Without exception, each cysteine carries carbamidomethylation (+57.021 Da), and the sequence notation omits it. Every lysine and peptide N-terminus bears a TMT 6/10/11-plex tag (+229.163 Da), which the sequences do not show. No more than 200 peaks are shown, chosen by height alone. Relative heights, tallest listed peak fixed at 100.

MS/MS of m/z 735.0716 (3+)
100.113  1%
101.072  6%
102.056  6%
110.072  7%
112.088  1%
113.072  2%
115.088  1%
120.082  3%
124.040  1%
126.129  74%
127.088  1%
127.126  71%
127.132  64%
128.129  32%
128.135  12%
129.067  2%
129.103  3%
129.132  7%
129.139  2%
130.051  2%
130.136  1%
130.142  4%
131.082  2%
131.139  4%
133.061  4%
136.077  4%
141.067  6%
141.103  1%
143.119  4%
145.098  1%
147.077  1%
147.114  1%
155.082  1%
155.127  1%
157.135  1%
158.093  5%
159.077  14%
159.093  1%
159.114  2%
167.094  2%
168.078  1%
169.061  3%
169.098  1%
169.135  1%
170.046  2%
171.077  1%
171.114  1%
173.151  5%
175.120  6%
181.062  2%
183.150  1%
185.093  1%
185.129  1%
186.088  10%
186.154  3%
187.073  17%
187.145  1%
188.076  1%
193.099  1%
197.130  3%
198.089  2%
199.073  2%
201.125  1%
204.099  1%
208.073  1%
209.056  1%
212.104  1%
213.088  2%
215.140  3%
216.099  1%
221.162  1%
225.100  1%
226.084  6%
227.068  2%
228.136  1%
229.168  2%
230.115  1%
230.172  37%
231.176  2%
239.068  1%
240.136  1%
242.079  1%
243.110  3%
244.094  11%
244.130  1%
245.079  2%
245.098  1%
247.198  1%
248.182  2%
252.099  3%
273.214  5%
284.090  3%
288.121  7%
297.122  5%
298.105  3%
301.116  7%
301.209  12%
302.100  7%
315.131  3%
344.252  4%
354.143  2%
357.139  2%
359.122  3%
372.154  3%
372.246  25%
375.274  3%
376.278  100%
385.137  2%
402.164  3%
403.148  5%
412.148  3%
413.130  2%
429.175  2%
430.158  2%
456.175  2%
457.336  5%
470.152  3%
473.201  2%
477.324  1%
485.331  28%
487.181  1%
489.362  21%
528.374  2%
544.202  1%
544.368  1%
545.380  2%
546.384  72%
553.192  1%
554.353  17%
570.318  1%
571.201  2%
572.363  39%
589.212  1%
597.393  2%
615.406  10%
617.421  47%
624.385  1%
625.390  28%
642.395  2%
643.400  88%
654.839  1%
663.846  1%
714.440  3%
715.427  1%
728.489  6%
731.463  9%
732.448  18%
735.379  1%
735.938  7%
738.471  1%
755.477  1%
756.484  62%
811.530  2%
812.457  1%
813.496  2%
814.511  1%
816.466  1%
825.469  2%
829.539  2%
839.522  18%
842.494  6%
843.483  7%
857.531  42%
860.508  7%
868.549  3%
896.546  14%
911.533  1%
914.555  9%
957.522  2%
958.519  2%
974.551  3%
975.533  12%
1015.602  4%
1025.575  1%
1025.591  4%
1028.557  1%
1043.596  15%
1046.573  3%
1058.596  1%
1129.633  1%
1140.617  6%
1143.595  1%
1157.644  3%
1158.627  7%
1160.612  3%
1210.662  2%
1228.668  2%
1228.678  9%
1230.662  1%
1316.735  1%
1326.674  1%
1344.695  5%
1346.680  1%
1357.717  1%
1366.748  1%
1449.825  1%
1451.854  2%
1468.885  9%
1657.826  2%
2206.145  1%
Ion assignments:
| m/z | ion |
|---|---|
| 101.072 | Q immonium |
| 102.056 | E immonium |
| 126.129 | reporter |
| 127.126 | reporter |
| 127.132 | reporter |
| 128.129 | reporter |
| 128.135 | reporter |
| 129.067 | int(AG) |
| 129.132 | reporter |
| 129.139 | reporter |
| 130.136 | reporter |
| 130.142 | reporter |
| 131.082 | int(SA-CO) |
| 131.139 | reporter |
| 141.067 | int(SA-H2O) |
| 143.119 | int(GI-CO) |
| 157.135 | int(AI-CO) |
| 158.093 | int(NA-CO) |
| 159.077 | int(SA) |
| 169.061 | int(GE-H2O) |
| 171.114 | int(GI) |
| 185.129 | int(AI) |
| 186.088 | int(NA) |
| 187.073 | int(GE) |
| 187.145 | int(LT-CO) |
| 188.076 | int(GE) M+1 |
| 197.130 | int(LT-H2O) |
| 201.125 | int(IS) |
| 215.140 | int(LT) |
| 216.099 | int(EN-CO) |
| 226.084 | int(EN-H2O) |
| 230.172 | intact tag |
| 231.176 | intact tag M+1 |
| 244.094 | int(EN) |
| 245.098 | int(EN) M+1 |
| 273.214 | a1 |
| 288.121 | int(TGE) |
| 297.122 | int(ENA-H2O) |
| 301.116 | int(GEN) |
| 301.209 | b1 |
| 315.131 | int(ENA) |
| 344.252 | a2 |
| 359.122 | int(DQN(+0.98)) |
| 372.154 | int(GENA) |
| 372.246 | b2 |
| 376.278 | y1 |
| 402.164 | int(TGEN) |
| 429.175 | int(NADQ) |
| 430.158 | int(ENAD) |
| 457.336 | a3 |
| 485.331 | b3 |
| 489.362 | y2 |
| 528.374 | y3-H2O |
| 544.368 | a4 |
| 546.384 | y3 |
| 554.353 | b4-H2O |
| 572.363 | b4 |
| 615.406 | a5 |
| 617.421 | y4 |
| 625.390 | b5-H2O |
| 643.400 | b5 |
| 715.427 | y5-NH3 |
| 728.489 | a6 |
| 732.448 | y5 |
| 738.471 | b6-H2O |
| 756.484 | b6 |
| 829.539 | a7 |
| 839.522 | b7-H2O |
| 843.483 | y6-NH3 |
| 857.531 | b7 |
| 860.508 | y6 |
| 896.546 | b8-H2O |
| 914.555 | b8 |
| 957.522 | y7-H2O |
| 975.533 | y7 |
| 1015.602 | a9 |
| 1025.591 | b9-H2O |
| 1028.557 | y8-H2O |
| 1043.596 | b9 |
| 1046.573 | y8 |
| 1140.617 | b10-NH3 |
| 1143.595 | y9-NH3 |
| 1157.644 | b10 |
| 1160.612 | y9 |
| 1210.662 | b11-H2O |
| 1228.678 | b11 |
| 1326.674 | b12-NH3 |
| 1346.680 | y11 |
| 1657.826 | b15 |
Peptide call: AAISALTGENADQN(+0.98)AGIK
Assignment confidence: medium
Runners-up: AAISALTGENADQ(+0.98)NAGIK (very low)
Source protein: Chaperonin GroEL (groEL, Q0KDR7) | Residues: 424-441 | Protein's organism: Cupriavidus necator | Measured neutral mass: 2202.193 Da

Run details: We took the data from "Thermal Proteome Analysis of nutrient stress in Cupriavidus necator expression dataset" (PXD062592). Taxonomy: Cupriavidus necator H16. Sample details: strain: H16; material: cells. The proteins had been digested by trypsin. The spectra were recorded on Q Exactive. Multiply charged fragments may be listed at their singly charged m/z, since the data were charge-deconvoluted.